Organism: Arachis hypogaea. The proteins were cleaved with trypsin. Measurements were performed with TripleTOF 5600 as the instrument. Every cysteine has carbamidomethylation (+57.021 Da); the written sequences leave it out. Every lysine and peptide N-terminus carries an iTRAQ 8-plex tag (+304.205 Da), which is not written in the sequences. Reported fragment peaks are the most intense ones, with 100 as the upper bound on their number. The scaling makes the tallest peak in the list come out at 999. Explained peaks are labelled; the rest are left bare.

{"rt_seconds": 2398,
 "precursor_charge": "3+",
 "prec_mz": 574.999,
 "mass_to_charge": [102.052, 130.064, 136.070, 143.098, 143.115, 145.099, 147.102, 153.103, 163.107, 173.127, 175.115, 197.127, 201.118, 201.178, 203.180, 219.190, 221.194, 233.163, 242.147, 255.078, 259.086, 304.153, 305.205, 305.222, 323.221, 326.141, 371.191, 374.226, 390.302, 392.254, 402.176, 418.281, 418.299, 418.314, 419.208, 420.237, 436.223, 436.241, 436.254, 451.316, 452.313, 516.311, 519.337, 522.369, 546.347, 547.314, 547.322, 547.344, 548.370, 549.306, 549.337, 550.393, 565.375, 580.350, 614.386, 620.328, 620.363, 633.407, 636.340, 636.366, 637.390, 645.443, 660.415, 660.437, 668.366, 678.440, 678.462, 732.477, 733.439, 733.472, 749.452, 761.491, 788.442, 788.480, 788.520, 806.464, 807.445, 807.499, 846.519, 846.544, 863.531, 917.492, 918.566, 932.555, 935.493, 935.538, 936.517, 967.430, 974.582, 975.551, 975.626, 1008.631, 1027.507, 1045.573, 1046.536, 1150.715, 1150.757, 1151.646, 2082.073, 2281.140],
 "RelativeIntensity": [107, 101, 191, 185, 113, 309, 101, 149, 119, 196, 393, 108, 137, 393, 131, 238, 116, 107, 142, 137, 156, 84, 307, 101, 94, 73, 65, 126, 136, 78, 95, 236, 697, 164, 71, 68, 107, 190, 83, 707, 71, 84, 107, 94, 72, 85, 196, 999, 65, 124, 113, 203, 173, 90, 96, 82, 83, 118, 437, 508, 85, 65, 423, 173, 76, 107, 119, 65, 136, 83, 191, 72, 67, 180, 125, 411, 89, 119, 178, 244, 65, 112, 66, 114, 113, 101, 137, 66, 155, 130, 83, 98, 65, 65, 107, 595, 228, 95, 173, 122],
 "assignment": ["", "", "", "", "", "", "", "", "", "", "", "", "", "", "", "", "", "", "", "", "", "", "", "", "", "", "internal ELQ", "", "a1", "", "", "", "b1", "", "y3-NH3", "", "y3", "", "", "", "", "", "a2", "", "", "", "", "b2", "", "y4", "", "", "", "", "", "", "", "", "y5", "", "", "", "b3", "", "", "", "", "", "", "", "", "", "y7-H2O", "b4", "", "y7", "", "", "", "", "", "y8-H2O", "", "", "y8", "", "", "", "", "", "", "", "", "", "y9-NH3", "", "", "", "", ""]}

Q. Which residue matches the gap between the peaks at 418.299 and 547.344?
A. The spacing of 129.045 matches glutamate (E), whose residue mass is 129.043.

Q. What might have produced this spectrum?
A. LELQEGISLFNR
Match probability: 0.99
Competing matches: none